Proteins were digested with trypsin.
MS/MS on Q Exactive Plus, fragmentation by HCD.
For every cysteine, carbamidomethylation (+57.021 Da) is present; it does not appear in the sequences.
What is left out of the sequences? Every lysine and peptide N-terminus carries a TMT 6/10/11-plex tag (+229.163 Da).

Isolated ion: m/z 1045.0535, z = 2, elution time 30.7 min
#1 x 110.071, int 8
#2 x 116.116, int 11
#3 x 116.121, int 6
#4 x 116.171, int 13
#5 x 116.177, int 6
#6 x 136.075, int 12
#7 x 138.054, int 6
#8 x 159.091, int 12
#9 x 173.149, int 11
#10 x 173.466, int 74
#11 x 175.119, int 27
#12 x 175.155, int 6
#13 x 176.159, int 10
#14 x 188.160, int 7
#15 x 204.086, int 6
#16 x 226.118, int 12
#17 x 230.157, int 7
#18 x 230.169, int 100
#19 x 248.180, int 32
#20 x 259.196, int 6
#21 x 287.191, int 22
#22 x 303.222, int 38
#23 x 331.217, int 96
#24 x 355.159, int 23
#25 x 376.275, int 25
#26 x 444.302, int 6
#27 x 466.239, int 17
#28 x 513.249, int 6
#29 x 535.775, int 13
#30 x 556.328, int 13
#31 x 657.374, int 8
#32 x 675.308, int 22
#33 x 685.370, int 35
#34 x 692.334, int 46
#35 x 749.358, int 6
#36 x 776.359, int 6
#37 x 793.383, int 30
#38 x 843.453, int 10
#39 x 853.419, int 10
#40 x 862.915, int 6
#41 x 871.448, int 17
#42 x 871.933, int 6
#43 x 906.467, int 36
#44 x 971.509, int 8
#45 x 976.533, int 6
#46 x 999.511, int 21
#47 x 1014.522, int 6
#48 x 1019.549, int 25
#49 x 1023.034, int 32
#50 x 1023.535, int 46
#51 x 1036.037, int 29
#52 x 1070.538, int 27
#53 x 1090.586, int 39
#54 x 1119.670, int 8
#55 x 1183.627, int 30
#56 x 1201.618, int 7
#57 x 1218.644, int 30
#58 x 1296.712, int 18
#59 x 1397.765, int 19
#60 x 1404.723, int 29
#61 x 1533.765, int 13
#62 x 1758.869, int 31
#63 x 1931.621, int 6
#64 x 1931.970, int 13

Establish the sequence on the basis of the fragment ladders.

Taking the precursor at m/z 1045.0535 with its charge of 2+, we get a neutral mass of 2088.092 Da.

y series | from C-terminus | start H2O + H+ (19.018):
y1 175.119: +156.101 = R
y3 466.239: +291.120 = possibly Q + Y
y5 692.334: +226.095 = possibly E + P
y6 793.383: +101.049 = T
y7 906.467: +113.084 = L/I
y8 1019.549: +113.082 = L/I
y9 1090.586: +71.037 = A
y10 1218.644: +128.058 = Q
y11 1404.723: +186.079 = W
y12 1533.765: +129.042 = E
y14 1758.869: +225.104 = possibly P + Q
From the final y ion to the full peptide (MH+): 330.23 = T with the terminal +229.16

b ladder, starting at 1.007 for a proton, read from the N-terminus:
b1 331.217: +330.210 = T with the terminal +229.16
b3 556.328: +225.111 = possibly P + Q
b4 685.370: +129.042 = E
b5 871.448: +186.078 = W
b6 999.511: +128.063 = Q
b7 1070.538: +71.027 = A
b8 1183.627: +113.089 = L/I
b9 1296.712: +113.085 = L/I
b10 1397.765: +101.053 = T

Combined: T<225.111>EWQALLT<226.095><291.120>R. These steps give only the mass of each gap. L stands for leucine or isoleucine, which have the same mass.

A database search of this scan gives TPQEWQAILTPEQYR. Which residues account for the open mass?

The gap of 225.111 is PQ, calculated 225.111.
The gap of 226.095 is PE, calculated 226.095.
The gap of 291.120 is QY, calculated 291.122.
Peptide mass: 2088.084 Da (calculated).

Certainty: 90%
Annotated peaks:
136.075,imm(Y)
159.091,imm(W)
175.119,y1+
226.118,internal PQ
230.169,cleaved tag
303.222,a1+
331.217,b1+
355.159,internal PQE
466.239,y3+
556.328,b3+
657.374,a4+
675.308,y5-NH3+
685.370,b4+
692.334,y5+
776.359,y6-NH3+
793.383,y6+
843.453,a5+
871.448,b5+
906.467,y7+
971.509,a6+
999.511,b6+
1019.549,y8+
1036.037,prec-H2O++
1070.538,b7+
1090.586,y9+
1183.627,b8+
1201.618,y10-NH3+
1218.644,y10+
1296.712,b9+
1397.765,b10+
1404.723,y11+
1533.765,y12+
1758.869,y14+